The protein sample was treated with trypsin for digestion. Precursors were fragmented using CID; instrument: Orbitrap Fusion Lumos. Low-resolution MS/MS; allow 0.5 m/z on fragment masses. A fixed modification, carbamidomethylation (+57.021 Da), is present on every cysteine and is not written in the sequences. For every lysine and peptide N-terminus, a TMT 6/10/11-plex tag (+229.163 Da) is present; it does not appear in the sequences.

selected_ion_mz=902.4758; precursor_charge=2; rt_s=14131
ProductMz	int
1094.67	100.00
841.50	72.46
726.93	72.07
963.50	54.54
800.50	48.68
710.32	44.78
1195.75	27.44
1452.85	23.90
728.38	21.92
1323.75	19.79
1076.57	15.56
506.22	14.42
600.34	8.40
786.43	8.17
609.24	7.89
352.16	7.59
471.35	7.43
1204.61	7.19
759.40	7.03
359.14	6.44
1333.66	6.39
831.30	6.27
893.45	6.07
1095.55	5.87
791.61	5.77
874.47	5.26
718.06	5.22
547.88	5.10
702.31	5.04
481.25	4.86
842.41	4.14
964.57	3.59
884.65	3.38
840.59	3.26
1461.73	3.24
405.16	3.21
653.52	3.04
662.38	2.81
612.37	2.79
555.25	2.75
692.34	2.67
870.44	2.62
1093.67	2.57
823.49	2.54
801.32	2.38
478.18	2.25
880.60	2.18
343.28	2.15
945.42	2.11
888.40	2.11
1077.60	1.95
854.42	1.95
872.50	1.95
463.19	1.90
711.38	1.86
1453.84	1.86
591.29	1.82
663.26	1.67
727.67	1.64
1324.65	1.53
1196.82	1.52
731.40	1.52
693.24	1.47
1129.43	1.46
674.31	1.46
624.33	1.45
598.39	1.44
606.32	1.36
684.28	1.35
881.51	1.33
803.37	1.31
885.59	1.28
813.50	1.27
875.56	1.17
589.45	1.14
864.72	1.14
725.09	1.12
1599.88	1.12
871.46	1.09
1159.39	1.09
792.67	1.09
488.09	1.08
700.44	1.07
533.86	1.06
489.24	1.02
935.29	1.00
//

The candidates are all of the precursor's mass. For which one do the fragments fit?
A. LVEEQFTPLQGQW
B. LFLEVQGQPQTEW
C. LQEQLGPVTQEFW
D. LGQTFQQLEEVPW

C; LQEQLGPVTQEFW. In terms of matched b and y ions, the counts are 6 for A, 4 for B, 19 for C and 3 for D.

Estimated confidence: 99%
Peak annotations:
ion	m/z
y2	352.16
y3	481.25
y4	609.24
y5	710.32
y8	963.50
y9	1076.57
y10	1204.61
y11	1333.66
y12	1461.73
b1	343.28
b2	471.35
b3	600.34
b4	728.38
b5	841.50
b8	1094.67
b9	1195.75
b10	1323.75
b11	1452.85
b12	1599.88
y5-H2O	692.34
y7-H2O	888.40
y8-H2O	945.42
b5-H2O	823.49
b6-H2O	880.60
a6	870.44
p-H2O²⁺	893.45
b5 M+1	842.41
y8 M+1	964.57
b8 M+1	1095.55
b9 M+1	1196.82
b10 M+1	1324.65
b11 M+1	1453.84